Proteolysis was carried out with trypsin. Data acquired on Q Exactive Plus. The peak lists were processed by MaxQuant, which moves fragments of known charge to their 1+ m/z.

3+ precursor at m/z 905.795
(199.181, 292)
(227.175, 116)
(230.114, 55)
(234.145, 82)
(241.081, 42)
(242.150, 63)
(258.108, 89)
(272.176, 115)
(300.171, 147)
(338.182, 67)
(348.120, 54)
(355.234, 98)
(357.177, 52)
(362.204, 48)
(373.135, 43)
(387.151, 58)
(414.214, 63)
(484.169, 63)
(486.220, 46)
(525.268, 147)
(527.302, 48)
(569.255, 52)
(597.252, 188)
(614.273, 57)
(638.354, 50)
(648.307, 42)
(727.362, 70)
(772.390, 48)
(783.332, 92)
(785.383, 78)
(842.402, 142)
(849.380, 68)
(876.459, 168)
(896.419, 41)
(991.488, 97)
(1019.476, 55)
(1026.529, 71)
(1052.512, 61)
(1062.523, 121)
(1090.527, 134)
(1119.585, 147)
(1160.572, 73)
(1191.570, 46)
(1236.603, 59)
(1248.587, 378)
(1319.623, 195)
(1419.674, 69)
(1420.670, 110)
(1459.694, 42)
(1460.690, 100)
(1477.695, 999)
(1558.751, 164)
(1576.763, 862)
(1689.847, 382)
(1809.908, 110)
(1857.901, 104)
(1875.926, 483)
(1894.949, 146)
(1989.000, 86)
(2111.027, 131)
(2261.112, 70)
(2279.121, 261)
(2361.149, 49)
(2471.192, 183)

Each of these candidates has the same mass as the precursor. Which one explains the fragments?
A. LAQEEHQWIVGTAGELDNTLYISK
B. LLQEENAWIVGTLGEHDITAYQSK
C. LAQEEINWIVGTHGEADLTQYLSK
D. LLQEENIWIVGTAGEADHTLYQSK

Answer: D
Count the b and y ions that match: 1 for A, 11 for B, 2 for C and 21 for D.

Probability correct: 99%
Identified fragments: a2 = 199.181, b2 = 227.175, int. GTA = 230.114, y2 = 234.145, int. LQ = 242.150, int. QE = 258.108, int. IW-CO = 272.176, int. IW = 300.171, b3 = 355.234, int. ENI = 357.177, y3 = 362.204, int. EEN = 373.135, int. QEE = 387.151, int. NIW = 414.214, int. EENI = 486.220, y4 = 525.268, int. NIWI = 527.302, y5 = 638.354, b6 = 727.362, y7 = 876.459, y8 = 991.488, b8 = 1026.529, y9 = 1062.523, y10 = 1191.570, y11 = 1248.587, y12 = 1319.623, y13 = 1420.670, y14-H2O = 1459.694, y14 = 1477.695, y15-H2O = 1558.751, y15 = 1576.763, y16 = 1689.847, y17-H2O = 1857.901, y17 = 1875.926, y18 = 1989.000, y21 = 2361.149, y22-H2O = 2471.192